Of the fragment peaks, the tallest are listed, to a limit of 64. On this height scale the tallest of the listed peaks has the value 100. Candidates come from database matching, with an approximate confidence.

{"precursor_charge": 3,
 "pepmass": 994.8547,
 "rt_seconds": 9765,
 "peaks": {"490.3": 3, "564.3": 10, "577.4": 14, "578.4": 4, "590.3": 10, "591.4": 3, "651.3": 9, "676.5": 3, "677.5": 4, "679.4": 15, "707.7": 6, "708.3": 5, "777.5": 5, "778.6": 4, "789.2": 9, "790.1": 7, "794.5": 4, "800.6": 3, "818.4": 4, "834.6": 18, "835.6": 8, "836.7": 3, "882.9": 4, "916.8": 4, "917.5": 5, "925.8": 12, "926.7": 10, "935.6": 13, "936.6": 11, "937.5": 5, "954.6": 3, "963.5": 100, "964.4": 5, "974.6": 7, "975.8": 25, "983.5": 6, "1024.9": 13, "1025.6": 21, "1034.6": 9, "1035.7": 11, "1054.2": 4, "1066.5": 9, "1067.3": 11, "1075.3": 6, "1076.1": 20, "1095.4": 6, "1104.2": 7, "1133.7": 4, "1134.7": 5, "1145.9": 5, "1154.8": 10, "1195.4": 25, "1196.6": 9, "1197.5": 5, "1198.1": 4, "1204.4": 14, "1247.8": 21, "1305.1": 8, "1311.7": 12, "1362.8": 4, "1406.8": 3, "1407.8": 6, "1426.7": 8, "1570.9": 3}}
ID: (tmt)-SASDPIHTFDLYGSEVVTGTVSNK(tmt)
Match confidence: 99%
PTMs: a TMT 6/10/11-plex tag on the N-terminus and a TMT 6/10/11-plex tag on K24
Calculated monoisotopic mass: 2981.5388 Da
Mass error: +1.2 ppm
Explained intensity: 23%
Species: Homo sapiens
Precursor neutral mass: 2981.542 Da
Stretches of unproven order: S1-D4, P5-I6, H7-D10, L11-Y12, G13-E15, N23-K24
Annotation:
y2: 490.3
y3: 577.4
y3 M+1: 578.4
b4: 590.3
b4 M+1: 591.4
b10 2+: 651.3
y4: 676.5
y5: 777.5
b12 2+: 789.2
b6: 800.6
y6: 834.6
y6 M+1: 835.6
b15 2+: 925.8
y7: 935.6
b17 2+: 1024.9
y8: 1034.6
y9: 1133.7
y12: 1406.8

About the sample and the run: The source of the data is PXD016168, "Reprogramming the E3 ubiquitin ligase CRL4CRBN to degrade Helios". The material is from Homo sapiens. Experimental condition: run type: fraction series; strain: Jurkat; material: cells; health: T-cell acute lymphoblastic leukemia cell line; time: 4 hours; tmt channels: vehicle (DMSO) x3, ALV1 1 µM, ALV2 1 µM; fraction: 22. The digesting enzyme was trypsin. Fragmentation: CID; instrument: Orbitrap Fusion Lumos. Fragment tolerance: 0.5 m/z.